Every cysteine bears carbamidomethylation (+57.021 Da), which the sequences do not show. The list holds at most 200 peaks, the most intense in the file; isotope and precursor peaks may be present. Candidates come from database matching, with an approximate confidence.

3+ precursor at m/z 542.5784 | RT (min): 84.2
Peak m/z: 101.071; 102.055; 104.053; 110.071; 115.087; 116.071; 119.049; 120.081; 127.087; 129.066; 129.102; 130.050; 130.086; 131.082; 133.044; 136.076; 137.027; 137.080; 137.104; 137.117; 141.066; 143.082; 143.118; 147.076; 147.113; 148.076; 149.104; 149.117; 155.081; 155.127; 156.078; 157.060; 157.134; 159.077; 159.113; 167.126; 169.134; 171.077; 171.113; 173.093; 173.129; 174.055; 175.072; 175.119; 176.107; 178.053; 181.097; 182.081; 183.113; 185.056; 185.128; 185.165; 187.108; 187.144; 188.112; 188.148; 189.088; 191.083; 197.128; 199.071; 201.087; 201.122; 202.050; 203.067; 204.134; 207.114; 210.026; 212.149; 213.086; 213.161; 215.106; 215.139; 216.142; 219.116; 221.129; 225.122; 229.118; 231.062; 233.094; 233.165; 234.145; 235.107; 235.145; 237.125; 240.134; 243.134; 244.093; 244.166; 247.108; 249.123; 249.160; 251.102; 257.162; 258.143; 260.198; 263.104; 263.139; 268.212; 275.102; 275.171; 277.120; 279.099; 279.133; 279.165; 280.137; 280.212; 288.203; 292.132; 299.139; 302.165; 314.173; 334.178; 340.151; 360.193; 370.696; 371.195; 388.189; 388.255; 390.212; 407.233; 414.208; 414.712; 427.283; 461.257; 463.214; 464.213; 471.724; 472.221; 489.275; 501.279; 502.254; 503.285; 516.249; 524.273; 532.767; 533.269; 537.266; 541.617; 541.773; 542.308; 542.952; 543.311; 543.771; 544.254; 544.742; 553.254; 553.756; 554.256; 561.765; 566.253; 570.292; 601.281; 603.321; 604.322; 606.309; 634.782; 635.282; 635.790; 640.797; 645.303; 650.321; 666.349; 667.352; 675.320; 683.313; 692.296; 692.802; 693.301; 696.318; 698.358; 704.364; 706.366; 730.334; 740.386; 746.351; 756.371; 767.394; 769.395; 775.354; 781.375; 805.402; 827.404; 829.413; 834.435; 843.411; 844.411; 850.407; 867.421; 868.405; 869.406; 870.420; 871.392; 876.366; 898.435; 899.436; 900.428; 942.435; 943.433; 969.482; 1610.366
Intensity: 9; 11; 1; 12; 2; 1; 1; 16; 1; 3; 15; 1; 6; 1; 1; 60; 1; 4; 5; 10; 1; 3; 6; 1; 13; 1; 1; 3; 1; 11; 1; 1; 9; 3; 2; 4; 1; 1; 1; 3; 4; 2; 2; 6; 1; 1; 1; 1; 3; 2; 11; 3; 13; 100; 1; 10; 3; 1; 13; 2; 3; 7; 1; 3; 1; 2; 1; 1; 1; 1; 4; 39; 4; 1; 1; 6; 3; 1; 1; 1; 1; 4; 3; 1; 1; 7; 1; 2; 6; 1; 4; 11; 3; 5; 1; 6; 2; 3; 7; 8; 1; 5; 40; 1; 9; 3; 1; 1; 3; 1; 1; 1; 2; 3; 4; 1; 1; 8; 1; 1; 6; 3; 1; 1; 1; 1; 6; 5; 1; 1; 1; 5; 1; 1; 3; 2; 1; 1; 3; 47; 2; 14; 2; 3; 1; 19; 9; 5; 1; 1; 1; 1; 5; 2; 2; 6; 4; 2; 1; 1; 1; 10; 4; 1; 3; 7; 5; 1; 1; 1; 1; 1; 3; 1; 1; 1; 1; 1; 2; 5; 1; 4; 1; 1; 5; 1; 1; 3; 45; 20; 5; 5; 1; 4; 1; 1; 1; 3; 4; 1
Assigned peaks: Imm-Y at 136.08, a2 at 215.14, y9^2 at 553.25, Imm-H at 110.07, a1 at 102.06, y9^2+i at 553.76, b2 at 243.13, y11^2 at 692.30, b2-H2O at 225.12, y7^2 at 414.21, y10^2 at 634.78, y1 at 175.12, y8^2 at 471.72, y11^2+i at 692.80, y5 at 603.32, y9^2+2i at 554.26, y8^2+i at 472.22, Imm-Y+i at 137.08, y7 at 827.40, y10^2+i at 635.28, a2+i at 216.14, y6^2 at 370.70, y9-H2O^2 at 544.25, y7^2+i at 414.71, b3-H2O at 340.15, y5+i at 604.32, y11^2+2i at 693.30, y3 at 390.21, y8 at 942.44, y6 at 740.39, y6^2+i at 371.20, y8-NH3^2 at 463.21, y5^2 at 302.17, y9-NH3^2 at 544.74, y4 at 489.28
First choice: ELDYYDSHNVNTR (almost certain, 99%)
Elemental formula: C69H100N20O26
Error: +1.0 ppm
Intensity explained: 26%
Cleavages seen: 10 of 12
Protein: Alpha-actinin-4 (ACTN4, O43707)
Location: 482-494
Order taken from the database: E1-L2, N11-T12

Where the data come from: The sample was sourced from Homo sapiens. Recorded for this sample: material: prostate tissue (FFPE); method: Super-SILAC spike-in, Q Exactive; extract: whole cell protein extract, FASP, SAX fractionated. For these spectra the fragmentation method was HCD.